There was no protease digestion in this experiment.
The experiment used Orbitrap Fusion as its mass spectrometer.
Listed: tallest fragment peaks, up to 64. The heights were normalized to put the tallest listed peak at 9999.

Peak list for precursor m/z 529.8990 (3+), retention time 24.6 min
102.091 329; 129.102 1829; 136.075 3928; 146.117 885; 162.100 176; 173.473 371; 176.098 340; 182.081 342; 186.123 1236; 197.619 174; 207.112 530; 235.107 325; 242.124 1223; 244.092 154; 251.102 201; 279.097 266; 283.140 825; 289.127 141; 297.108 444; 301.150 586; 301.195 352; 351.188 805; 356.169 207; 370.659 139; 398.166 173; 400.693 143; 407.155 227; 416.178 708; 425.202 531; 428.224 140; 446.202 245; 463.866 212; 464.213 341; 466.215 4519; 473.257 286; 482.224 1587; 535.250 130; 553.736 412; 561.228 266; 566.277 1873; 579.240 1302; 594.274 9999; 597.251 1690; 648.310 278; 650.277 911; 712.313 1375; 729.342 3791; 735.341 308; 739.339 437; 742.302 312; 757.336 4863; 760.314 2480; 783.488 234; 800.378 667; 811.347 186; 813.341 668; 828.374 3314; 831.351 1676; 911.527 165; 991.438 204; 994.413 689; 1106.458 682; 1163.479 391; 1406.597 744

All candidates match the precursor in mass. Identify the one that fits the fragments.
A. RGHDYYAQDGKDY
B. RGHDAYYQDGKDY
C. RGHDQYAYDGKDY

RGHDQYAYDGKDY (C). How many b and y ions match? 13 for A, 13 for B and 20 for C.

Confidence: very strong, 99%
Assigned peaks: 136.075 -> imm(Y); 176.098 -> b3++; 182.081 -> y1+; 186.123 -> internal-GK; 207.112 -> internal-YA-CO; 235.107 -> internal-YA; 244.092 -> internal-DQ; 279.097 -> y2-H2O+; 289.127 -> b5-NH3++; 297.108 -> y2+; 301.150 -> internal-DGK; 351.188 -> b3+; 370.659 -> b6-NH3++; 407.155 -> internal-DQY; 416.178 -> y7++; 425.202 -> y3+; 464.213 -> y4-H2O+; 466.215 -> b4+; 482.224 -> y4+; 553.736 -> b9++; 566.277 -> a5+; 579.240 -> y5-H2O+; 594.274 -> b5+; 597.251 -> y5+; 729.342 -> a6+; 742.302 -> y6-H2O+; 757.336 -> b6+; 760.314 -> y6+; 800.378 -> a7+; 811.347 -> b7-NH3+; 813.341 -> y7-H2O+; 828.374 -> b7+; 831.351 -> y7+; 991.438 -> b8+; 994.413 -> y8+; 1106.458 -> b9+; 1163.479 -> b10+; 1406.597 -> b12+